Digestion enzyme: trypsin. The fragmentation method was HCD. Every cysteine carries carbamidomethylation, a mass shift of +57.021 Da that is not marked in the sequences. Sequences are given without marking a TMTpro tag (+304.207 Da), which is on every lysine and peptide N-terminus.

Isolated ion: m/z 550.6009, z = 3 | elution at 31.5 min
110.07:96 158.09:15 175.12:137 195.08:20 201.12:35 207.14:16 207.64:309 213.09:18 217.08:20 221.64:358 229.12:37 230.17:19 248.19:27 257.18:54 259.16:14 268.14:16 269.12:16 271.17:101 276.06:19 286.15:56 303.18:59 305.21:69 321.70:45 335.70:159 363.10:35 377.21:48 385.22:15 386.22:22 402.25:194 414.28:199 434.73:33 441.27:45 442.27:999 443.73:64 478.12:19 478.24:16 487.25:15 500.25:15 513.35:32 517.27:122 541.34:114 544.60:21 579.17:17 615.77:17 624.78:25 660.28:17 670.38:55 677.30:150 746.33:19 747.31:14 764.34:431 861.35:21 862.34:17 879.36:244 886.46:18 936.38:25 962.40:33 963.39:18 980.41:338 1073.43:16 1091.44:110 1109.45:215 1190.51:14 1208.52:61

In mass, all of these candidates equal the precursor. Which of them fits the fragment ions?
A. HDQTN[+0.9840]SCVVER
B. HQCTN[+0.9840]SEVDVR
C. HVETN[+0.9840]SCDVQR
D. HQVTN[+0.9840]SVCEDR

C, peptide HVETN[+0.9840]SCDVQR. Count of matched b and y ions: 4 for A, 4 for B, 21 for C and 4 for D.

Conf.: firm, 99%
Interpreted peaks: y1 +R 175.12 | y2 +Q 303.18 | y3 +V 402.25 | y4 +D 517.27 | y5 +C 677.30 | y6 +S 764.34 | y7 +N[+0.9840] 879.36 | y8 +T 980.41 | y9 +E 1109.45 | y10 +V 1208.52 | b1 +H 442.27 | b1(2+) 221.64 | b2 +V 541.34 | b2(2+) 271.17 | b3 +E 670.38 | b3(2+) 335.70 | b4(2+) +T 386.22 | b5 +N[+0.9840] 886.46 | b5(2+) 443.73 | b6(2+) +S 487.25 | b8(2+) +CD 624.78 | y1-NH3 158.09 | y2-NH3 286.15 | y3-NH3 385.22 | y4-NH3 500.25 | y5-NH3 660.28 | y6-H2O 746.33 | y6-NH3 747.31 | y7-H2O 861.35 | y7-NH3 862.34 | y8-H2O 962.40 | y8-NH3 963.39 | y9-H2O 1091.44 | y10-H2O 1190.51 | b4-H2O(2+) 377.21 | b5-H2O(2+) 434.73 | b6-H2O(2+) 478.24 | b8-H2O(2+) 615.77 | a1 414.28 | a2 513.35 | precursor-H2O(3+) 544.60 | int VE-CO 201.12 | int TN[+0.9840] 217.08 | int VE 229.12 | int CD 276.06 | int N[+0.9840]SC 363.10 | int N[+0.9840]SCD 478.12 | H immonium 110.07 | whole tag 305.21